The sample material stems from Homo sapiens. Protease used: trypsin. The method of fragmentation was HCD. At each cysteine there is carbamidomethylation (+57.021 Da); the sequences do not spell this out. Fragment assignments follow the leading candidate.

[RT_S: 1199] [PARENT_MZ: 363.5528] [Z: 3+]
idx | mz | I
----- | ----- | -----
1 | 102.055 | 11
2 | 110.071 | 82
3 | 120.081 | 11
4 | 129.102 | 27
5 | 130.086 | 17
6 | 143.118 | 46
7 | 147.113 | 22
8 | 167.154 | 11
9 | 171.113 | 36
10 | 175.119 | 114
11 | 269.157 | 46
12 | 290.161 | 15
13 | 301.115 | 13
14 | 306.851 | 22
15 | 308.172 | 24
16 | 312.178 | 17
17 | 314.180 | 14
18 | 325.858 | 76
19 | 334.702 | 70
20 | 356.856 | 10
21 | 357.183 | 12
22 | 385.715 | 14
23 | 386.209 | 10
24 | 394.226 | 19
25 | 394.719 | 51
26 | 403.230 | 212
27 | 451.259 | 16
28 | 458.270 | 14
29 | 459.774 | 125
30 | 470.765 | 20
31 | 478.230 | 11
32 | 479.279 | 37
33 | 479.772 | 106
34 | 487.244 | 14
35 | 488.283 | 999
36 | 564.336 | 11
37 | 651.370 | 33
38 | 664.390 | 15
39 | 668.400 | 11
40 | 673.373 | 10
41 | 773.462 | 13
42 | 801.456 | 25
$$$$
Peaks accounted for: 110.071: imm(H); 143.118: a2; 171.113: b2; 175.119: y1; 269.157: y6+++; 306.851: y7+++; 308.172: internal GLH; 312.178: y2; 325.858: y8+++; 334.702: y5++; 394.226: y6-H2O++; 394.719: y6-NH3++; 403.230: y6++; 459.774: y7++; 479.279: y8-H2O++; 479.772: y8-NH3++; 488.283: y8++; 564.336: y4-NH3; 651.370: y5-NH3; 668.400: y5
Match: LGLHSLRHR, probability 0.99
Calculated mass: 1087.6363 Da; Cleavages seen: 6 of 8; Neutral mass: 1087.637 Da; Residues the ladder does not order: S5-R7